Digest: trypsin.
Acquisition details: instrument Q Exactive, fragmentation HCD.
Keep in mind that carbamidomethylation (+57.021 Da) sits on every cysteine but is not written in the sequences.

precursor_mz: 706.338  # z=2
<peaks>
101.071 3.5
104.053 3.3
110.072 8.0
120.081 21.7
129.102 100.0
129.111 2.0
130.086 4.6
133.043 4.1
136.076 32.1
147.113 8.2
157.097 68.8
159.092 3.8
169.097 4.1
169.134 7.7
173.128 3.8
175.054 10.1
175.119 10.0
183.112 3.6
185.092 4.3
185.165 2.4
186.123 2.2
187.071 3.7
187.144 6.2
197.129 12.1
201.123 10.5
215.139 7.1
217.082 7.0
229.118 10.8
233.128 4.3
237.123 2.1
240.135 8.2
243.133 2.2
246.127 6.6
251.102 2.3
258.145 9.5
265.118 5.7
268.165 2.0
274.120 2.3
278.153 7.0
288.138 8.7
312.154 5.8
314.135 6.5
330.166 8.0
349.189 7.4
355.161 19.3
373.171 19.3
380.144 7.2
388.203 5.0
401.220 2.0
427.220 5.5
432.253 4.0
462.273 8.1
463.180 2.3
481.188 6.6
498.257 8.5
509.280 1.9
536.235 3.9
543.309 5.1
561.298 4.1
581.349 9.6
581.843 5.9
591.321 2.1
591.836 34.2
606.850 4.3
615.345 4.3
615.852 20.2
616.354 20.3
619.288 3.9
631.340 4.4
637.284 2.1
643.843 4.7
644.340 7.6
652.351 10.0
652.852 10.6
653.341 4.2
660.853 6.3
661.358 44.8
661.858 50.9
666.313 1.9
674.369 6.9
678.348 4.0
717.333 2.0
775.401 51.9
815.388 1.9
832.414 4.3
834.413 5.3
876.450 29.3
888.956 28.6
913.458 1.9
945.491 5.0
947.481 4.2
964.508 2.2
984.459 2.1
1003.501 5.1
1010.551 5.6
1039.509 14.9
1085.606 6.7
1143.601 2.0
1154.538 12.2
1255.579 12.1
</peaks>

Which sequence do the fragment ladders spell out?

Neutral mass 1410.661 Da (precursor m/z 706.338, 2+).

y ions in order from the C-terminus, measured from water plus a proton (19.018):
y1 147.113: +128.095 = K
y2 278.153: +131.040 = M
y3 349.189: +71.036 = A
y4 462.273: +113.084 = L/I
y5 591.321: +129.048 = E
y6 678.348: +87.027 = S
y7 775.401: +97.053 = P
y8 876.450: +101.049 = T
y9 1039.509: +163.059 = Y
y10 1154.538: +115.029 = D
y11 1255.579: +101.041 = T
Taking the last y ion from MH+ leaves 156.09 = a gap that fits R, or G + V (order open)

b ladder (N-terminus first), start = proton (1.007):
b 157.097: +156.090 = a gap that fits R, or G + V (order open)
b 258.145: +101.048 = T
b 373.171: +115.026 = D
b 536.235: +163.064 = Y
b 637.284: +101.049 = T

These singly charged ions give only part of the sequence: {156.090}TDYTPSELAMK. Each L may be isoleucine.

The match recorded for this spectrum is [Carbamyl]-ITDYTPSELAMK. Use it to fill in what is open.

156.090 Da is [Carbamyl]-I, whose residues add up to 156.090.
The whole peptide comes to 1410.670 Da, against 1410.661 measured.

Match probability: 90%
Assigned peaks:
y1: 147.11
y2: 278.15
y3: 349.19
y4: 462.27
y5: 591.32
y6: 678.35
y7: 775.40
y7++: 388.20
y8: 876.45
y9: 1039.51
y10: 1154.54
y11: 1255.58
b1: 157.10
b2: 258.15
b3: 373.17
b4: 536.24
b5: 637.28
y1-NH3: 130.09
y11-H2O++: 619.29
b2-H2O: 240.14
b3-H2O: 355.16
a1: 129.10
int PS: 185.09
int EL-CO: 215.14
int TD: 217.08
int YT-CO: 237.12
int EL: 243.13
int YT: 265.12
int SEL-H2O: 312.15
int PSE: 314.14
int SEL: 330.17
int TDY: 380.14
int PSEL: 427.22
int PSELA: 498.26
Imm-M: 104.05
Imm-Y: 136.08